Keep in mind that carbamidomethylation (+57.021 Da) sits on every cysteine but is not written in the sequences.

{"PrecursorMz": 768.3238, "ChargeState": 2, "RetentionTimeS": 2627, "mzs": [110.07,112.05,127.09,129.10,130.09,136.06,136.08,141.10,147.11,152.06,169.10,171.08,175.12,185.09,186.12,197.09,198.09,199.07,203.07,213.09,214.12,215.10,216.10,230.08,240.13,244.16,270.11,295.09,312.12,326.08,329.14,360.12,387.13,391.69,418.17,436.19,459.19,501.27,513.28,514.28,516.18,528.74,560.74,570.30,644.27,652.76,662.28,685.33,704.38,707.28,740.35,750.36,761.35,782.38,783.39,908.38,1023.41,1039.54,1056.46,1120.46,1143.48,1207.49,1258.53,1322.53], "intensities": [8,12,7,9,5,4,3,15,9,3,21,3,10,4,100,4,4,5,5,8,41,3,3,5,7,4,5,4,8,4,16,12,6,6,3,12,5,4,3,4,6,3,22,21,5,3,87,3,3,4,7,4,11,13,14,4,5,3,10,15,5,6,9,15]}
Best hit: NVDSPDM[Oxidation]VPECEK (almost certain)
Modifications: oxidation on M7 | Molecular formula: C61H98N16O26S2 | Share of listed intensity explained: 67% | Cleavages seen: 9 of 12 | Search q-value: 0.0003 | Protein: Golgi apparatus protein 1 homolog (F14E5.2, Q19459) | Protein positions: 472-484 | Observed mass: 1534.633 Da
Peak annotations: 186.12 is a2 | 662.28 is y5 | 214.12 is b2 | 560.74 is y9(2+) | 329.14 is b3 | 1322.53 is y11 | 1120.46 is y9 | 436.19 is y3 | 360.12 is int. PDM[Oxidation] | 761.35 is y6 | 1056.46 is y9-CH4SO | 129.10 is y1-H2O | 147.11 is y1 | 1258.53 is y11-CH4SO | 213.09 is int. PD | 312.12 is b3-NH3 | 1207.49 is y10 | 516.18 is int. PECE | 387.13 is int. PEC | 130.09 is y1-NH3 | 203.07 is int. DS | 644.27 is y5-H2O | 459.19 is int. PDM[Oxidation]V | 1023.41 is y8 | 908.38 is y7 | 185.09 is int. SP | 197.09 is b2-NH3 | 418.17 is y3-H2O | 528.74 is y9-CH4SO(2+) | 652.76 is y11-H2O(2+) | 215.10 is int. VD

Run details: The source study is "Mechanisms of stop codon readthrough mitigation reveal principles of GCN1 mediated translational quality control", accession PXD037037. Species in the dataset: Caenorhabditis elegans and Homo sapiens. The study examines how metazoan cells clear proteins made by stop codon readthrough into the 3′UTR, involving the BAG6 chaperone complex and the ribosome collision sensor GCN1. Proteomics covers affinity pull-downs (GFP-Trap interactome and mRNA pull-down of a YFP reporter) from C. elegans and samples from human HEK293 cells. Digestion: trypsin. Spectra were acquired by HCD fragmentation; the instrument was Q Exactive HF.